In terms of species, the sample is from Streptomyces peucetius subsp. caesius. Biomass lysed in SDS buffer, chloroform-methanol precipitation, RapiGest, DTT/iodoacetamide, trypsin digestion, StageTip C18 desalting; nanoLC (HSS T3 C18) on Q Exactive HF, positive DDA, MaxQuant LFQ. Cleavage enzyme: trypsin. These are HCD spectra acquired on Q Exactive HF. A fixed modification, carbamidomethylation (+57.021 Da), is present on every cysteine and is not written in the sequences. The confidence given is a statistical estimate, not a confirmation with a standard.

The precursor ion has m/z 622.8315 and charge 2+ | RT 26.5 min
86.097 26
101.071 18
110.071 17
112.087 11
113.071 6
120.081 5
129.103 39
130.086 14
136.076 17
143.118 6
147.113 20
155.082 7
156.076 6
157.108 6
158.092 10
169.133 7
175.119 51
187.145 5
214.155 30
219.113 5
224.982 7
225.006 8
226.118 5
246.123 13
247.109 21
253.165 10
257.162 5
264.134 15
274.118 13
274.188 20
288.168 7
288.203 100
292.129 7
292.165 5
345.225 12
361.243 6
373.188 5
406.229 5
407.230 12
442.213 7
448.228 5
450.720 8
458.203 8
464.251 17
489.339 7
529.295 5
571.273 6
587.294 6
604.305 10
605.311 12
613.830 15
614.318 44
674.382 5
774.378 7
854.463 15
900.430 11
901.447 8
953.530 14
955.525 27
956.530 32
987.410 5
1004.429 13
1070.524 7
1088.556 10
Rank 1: QYVSYDKTLK (confidence 0.85)
Mods: none; Mass error: +2.9 ppm
Fragment matches: 86.097 Imm-L/I | 101.071 a1+ | 129.103 y1-H2O+ | 130.086 y1-NH3+ | 136.076 Imm-Y | 147.113 y1+ | 264.134 a2+ | 274.118 b2-H2O+ | 292.129 b2+ | 361.243 y3+ | 373.188 b3-H2O+ | 489.339 y4+ | 613.830 parent-H2O++ | 614.318 parent-NH3++ | 854.463 y7+ | 953.530 y8+
Further peaks fit a co-eluting peptide: RGGYHLSELGR/2 at m/z 622.83, with 175.119 y1+ | 345.225 y3+ | 571.273 b5+ | 674.382 y6+ | 900.430 b8+